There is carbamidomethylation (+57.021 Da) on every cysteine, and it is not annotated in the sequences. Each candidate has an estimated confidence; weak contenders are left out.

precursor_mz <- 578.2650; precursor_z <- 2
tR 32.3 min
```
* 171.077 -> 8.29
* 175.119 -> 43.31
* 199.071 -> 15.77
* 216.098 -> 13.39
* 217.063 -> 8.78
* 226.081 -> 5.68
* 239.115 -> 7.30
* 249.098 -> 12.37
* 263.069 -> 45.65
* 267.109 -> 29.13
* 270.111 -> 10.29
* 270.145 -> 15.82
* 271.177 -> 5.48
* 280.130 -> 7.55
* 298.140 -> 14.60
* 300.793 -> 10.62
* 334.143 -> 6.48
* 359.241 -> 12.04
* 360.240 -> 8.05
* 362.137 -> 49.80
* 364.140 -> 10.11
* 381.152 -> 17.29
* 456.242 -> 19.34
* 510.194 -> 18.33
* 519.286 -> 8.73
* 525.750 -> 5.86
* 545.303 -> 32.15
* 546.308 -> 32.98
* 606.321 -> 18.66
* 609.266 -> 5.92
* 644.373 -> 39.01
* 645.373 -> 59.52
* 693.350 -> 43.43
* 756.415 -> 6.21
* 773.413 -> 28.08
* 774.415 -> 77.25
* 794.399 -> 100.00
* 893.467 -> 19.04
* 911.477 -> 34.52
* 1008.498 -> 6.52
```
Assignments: y1 +R = 175.119, y5 = 519.286, y6 +S = 606.321, y7 +S = 693.350, y8 +T = 794.399, y9 +V = 893.467, y10 +D = 1008.498, b2 +M[+15.9949]D = 263.069, b3 +V = 362.137, b2-CH4SO = 199.071, b3-CH4SO = 298.140, a3 = 334.143
Shortlist:
#1 M[+15.9949]DVTSSSASVR (strong, 90%)
Modified residues: oxidation on M1 | Mass error: -7.2 ppm | Bond coverage: 7 of 10 | From protein: Aldo-keto reductase family 7 member A3 (Akr7a3, P38918) | Residues: 19-29 | Protein's organism: Rattus norvegicus | Order taken from the database: S7-V10
Likely also present: NEHEVGEAIR (2+), giving y3 = 359.241, b3 = 381.152, b4 = 510.194, y5 = 545.303, b5 = 609.266, y6 = 644.373, y7 = 773.413

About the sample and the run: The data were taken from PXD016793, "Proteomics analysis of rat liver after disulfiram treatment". The material is from Rattus norvegicus. Sample details: strain: Sprague-Dawley; material: liver; treatment: none (standard diet alone); dose: 0 mg/kg body weight; medium: standard diet; time: 12 weeks. The peptides result from digestion with trypsin. The peptide ions were fragmented by HCD; the mass spectrometer was Q Exactive.